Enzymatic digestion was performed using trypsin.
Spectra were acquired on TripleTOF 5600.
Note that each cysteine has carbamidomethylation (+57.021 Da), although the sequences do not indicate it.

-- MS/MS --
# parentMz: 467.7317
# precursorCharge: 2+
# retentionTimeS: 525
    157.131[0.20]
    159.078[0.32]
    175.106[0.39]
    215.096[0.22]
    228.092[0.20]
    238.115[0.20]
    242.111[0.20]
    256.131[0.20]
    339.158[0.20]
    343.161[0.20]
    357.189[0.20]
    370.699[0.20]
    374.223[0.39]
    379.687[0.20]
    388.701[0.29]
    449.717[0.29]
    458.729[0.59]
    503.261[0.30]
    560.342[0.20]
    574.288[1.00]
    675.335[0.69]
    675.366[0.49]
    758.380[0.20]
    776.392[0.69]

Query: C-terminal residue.
Arginine [R].

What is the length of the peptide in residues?
It contains 9 residues.

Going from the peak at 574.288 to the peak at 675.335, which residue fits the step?
For a gap of 101.047, the match is threonine (T), with residue mass 101.048.

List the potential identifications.
  SATTAEQAR, probability 99%

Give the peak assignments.
574.288 is y5; 675.335 is y6; 776.392 is y7; 458.729 is parent-H2O++; 159.078 is b2; 503.261 is y4; 388.701 is y7++; 758.380 is y7-H2O; 242.111 is b3-H2O; 343.161 is b4-H2O; 357.189 is y3-NH3; 379.687 is y7-H2O++